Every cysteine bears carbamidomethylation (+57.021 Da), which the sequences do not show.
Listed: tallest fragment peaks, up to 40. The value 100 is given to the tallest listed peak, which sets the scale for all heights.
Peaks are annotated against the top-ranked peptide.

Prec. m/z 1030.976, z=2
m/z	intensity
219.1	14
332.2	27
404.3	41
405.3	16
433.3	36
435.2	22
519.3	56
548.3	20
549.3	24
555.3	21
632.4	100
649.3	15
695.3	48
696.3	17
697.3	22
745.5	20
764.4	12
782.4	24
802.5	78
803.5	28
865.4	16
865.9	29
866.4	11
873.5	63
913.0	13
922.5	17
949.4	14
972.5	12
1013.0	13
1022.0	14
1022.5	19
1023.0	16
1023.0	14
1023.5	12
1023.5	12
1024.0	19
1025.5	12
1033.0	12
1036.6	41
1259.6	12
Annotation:
ion	m/z
y6	632.4
y8	802.5
y9	873.5
y5	519.3
b6	695.3
y4	404.3
y10	1036.6
b4	433.3
y8 13C	803.5
b3	332.2
b7	782.4
y7	745.5
b5	548.3
b6 13C	696.3
y16(2+)	865.4
prec-H2O(2+)	1022.0
b2	219.1
y17-H2O(2+)	913.0
b7-H2O	764.4
b9	1025.5
b11	1259.6
Interpretation: SMITDFSNEYAGILDGEAK
Match probability: 99%
Close rivals: none
Calculated mass: 2059.9408 Da; Matched intensity: 68%; Backbone bonds with an ion: 13 of 18; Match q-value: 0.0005; Source protein: Vacuolar protein sorting-associated protein 1 (VPS1, P21576); Residues: 370-388; Measured neutral mass: 2059.937 Da; Cleavage: one end was not made by the enzyme

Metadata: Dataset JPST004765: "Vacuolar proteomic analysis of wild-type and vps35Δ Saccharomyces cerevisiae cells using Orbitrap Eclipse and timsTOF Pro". Biological source: Saccharomyces cerevisiae. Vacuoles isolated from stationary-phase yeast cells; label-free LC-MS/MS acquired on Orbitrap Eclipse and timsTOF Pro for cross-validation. Sample conditions: strain: BY4741; material: isolated vacuoles; genotype: vps35 deletion; time: stationary phase. Proteins were subjected to digestion with trypsin. Expect fragment mass errors of up to 0.5 m/z.